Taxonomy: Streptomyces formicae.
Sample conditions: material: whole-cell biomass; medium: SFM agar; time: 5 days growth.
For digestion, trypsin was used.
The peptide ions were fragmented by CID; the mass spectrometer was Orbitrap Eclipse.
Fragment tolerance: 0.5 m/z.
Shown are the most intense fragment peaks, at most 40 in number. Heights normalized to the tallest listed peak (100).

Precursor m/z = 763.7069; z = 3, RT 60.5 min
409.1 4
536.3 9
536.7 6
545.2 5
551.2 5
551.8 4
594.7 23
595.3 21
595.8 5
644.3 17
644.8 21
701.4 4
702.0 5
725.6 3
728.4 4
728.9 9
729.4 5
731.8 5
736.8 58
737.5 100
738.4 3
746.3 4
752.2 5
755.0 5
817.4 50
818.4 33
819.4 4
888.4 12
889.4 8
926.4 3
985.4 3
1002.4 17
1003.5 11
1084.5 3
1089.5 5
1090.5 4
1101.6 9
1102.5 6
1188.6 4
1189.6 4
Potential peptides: {"(+304.21)-N(+0.98)GFTGGSYVVNAPSDNTAGR": "75%"}
Identified fragments:
| m/z | ion |
|---|---|
| 409.1 | y8 2+ |
| 551.2 | y11 2+ |
| 594.7 | b9 2+ |
| 644.3 | b10 2+ |
| 701.4 | b11 2+ |
| 736.8 | b12 2+ |
| 817.4 | y8 |
| 818.4 | y8 M+1 |
| 888.4 | y9 |
| 889.4 | y9 M+1 |
| 1002.4 | y10 |
| 1003.5 | y10 M+1 |
| 1084.5 | y11-NH3 |
| 1089.5 | b8 |
| 1101.6 | y11 |
| 1102.5 | y11 M+1 |
| 1188.6 | b9 |